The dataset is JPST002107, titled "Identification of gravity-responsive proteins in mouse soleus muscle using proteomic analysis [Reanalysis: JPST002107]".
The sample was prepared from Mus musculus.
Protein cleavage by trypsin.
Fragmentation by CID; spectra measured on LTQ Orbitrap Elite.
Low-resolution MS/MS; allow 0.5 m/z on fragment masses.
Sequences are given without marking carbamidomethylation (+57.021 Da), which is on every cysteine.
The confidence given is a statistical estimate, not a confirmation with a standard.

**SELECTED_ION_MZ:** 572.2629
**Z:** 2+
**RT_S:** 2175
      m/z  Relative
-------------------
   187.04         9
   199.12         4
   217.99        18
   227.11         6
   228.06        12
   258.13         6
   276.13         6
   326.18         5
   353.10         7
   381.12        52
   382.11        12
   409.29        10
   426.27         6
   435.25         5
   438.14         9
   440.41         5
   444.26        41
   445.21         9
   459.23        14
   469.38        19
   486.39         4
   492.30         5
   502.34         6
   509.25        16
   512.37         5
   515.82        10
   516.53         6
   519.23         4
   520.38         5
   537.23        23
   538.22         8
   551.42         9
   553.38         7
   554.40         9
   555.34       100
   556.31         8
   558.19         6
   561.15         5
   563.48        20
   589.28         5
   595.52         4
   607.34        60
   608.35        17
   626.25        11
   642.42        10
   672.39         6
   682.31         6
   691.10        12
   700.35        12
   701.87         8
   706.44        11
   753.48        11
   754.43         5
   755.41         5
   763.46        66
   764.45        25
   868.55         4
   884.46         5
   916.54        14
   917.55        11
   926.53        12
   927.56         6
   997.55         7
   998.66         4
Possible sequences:
- CGYGVYPAEK	99%
Modifications: only the fixed ones
Formula: C51H74N12O16S
Monoisotopic mass: 1142.5066 Da
Intensity explained: 57%
Backbone bonds with an ion: 8 of 9
Protein: Nebulin-related-anchoring protein (Nrap, Q80XB4)
Position in protein: 9-18
Observed mass: 1142.511 Da
Fragment annotation:
b2: 217.99
y2-H2O: 258.13
y2: 276.13
a3: 353.10
b3: 381.12
b3 M+1: 382.11
y4-H2O: 426.27
b4: 438.14
y4: 444.26
y4 M+1: 445.21
y9^2: 492.30
a5: 509.25
b5-H2O: 519.23
b5: 537.23
b5 M+1: 538.22
parent-H2O^2: 563.48
y5-H2O: 589.28
y5: 607.34
y5 M+1: 608.35
a6: 672.39
b6-H2O: 682.31
b6: 700.35
y6: 706.44
y7: 763.46
y7 M+1: 764.45
y8: 926.53
y8 M+1: 927.56
b9: 997.55
b9 M+1: 998.66